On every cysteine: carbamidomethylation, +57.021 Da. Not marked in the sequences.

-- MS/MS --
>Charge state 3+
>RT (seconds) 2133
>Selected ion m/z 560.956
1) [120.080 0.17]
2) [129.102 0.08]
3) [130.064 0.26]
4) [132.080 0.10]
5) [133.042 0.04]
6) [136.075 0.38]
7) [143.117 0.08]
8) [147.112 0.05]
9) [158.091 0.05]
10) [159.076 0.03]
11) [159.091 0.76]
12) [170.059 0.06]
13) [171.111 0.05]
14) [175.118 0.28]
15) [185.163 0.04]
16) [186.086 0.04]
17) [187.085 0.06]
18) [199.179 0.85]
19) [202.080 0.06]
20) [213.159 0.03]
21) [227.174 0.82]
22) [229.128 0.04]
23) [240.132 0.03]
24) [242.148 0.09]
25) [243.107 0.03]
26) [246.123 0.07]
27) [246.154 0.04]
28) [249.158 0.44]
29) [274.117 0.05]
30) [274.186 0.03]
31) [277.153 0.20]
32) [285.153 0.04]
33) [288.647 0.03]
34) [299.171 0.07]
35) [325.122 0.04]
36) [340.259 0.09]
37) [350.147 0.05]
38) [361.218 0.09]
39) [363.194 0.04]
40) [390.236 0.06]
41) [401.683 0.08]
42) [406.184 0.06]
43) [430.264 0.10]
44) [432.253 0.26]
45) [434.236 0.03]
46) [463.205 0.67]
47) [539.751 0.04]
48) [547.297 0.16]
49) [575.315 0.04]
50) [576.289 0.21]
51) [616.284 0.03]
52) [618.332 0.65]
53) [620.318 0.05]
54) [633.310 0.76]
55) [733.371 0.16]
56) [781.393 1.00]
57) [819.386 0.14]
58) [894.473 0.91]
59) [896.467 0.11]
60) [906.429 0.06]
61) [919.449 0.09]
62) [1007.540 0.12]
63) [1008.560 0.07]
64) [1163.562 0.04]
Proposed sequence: YILQGVTSWGLGCAR (0.99)
Formula: C75H117N21O21S; Calculated monoisotopic mass: 1679.8454 Da; Share of listed intensity explained: 38%; Cleavages seen: 11 of 14; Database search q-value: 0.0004; Measured neutral mass: 1679.846 Da
Fragment ions:
175.118: y1
246.154: y2
406.184: y3
463.205: y4
576.289: y5
288.647: y5++
633.310: y6
819.386: y7
1163.562: y11
277.153: b2
390.236: b3
575.315: b5
158.091: y1-NH3
229.128: y2-NH3
616.284: y6-NH3
401.683: y7-NH3++
249.158: a2
285.153: QGV internal
299.171: LQG internal
133.042: Imm-C(cam)
136.075: Imm-Y
159.091: Imm-W

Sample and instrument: The material is from Homo sapiens. Conditions of this sample: material: cord blood serum; clinical group: HLA-conferred type 1 diabetes risk; time: birth. Proteolysis: trypsin. Measured on Q Exactive HF (HCD).